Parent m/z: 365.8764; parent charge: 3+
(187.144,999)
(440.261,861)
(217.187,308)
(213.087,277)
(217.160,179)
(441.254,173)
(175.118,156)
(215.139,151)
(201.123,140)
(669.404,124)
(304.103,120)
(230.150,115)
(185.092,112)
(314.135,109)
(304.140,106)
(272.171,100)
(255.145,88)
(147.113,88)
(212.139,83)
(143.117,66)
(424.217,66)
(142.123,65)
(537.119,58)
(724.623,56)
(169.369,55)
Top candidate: TLPDTKPAPR
Conf.: confident
Also possible: none close
PTMs: none
Chemical formula: C48H82N14O15
Monoisotopic mass: 1094.6084 Da
Mass error: -0.9 ppm
Intensity explained: 68%
Bonds covered: 5 of 9
Ion assignments: 175.118 [y1], 185.092 [int PD-CO], 187.144 [a2], 212.139 [int TK-H2O], 213.087 [int PD], 215.139 [b2], 230.150 [int TK], 255.145 [y2-NH3], 272.171 [y2], 314.135 [int PDT], 440.261 [y4], 669.404 [y6]

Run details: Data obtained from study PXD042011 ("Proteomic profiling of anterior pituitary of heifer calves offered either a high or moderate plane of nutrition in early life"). Sample organism: Bos taurus. The protease used was trypsin. Note that the data were acquired on Q Exactive HF with HCD fragmentation.